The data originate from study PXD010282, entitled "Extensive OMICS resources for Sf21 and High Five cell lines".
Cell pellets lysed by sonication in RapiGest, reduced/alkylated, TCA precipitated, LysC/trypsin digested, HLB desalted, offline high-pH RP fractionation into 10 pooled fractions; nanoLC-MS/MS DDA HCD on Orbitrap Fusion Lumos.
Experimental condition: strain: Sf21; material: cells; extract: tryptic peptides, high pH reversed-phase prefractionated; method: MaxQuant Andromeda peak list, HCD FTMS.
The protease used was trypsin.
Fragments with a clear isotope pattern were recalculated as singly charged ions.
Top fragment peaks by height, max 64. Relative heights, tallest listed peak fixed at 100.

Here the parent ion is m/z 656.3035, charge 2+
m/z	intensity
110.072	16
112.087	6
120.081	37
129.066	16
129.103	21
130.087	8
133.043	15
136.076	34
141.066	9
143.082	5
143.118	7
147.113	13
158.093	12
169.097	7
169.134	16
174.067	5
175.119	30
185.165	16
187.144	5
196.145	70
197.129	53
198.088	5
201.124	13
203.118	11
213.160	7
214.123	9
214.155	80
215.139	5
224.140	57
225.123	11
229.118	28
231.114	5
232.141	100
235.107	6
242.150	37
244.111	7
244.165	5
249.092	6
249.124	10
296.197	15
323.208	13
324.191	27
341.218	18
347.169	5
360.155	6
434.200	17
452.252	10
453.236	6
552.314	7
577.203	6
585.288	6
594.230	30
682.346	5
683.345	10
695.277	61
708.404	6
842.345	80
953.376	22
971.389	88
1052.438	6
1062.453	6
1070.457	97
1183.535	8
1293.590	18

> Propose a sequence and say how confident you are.
  QLVEFTC(cam)SDGR: 99%

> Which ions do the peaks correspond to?
112.087 is imm. R-NH3, 120.081 is imm. F, 133.043 is imm. C(cam), 158.093 is y1-NH3, 175.119 is y1, 185.165 is int LV-CO, 201.124 is int VE-CO, 213.160 is int LV, 214.155 is a2, 224.140 is b2-H2O, 225.123 is b2-NH3, 229.118 is int VE, 231.114 is int FT-H2O, 232.141 is y2, 242.150 is b2, 249.124 is int FT, 323.208 is b3-H2O, 324.191 is b3-NH3, 341.218 is b3, 347.169 is y3, 434.200 is y4, 452.252 is b4-H2O, 453.236 is b4-NH3, 577.203 is y5-NH3, 594.230 is y5, 695.277 is y6, 842.345 is y7, 953.376 is y8-H2O, 971.389 is y8, 1052.438 is y9-H2O, 1062.453 is b9-H2O, 1070.457 is y9, 1183.535 is y10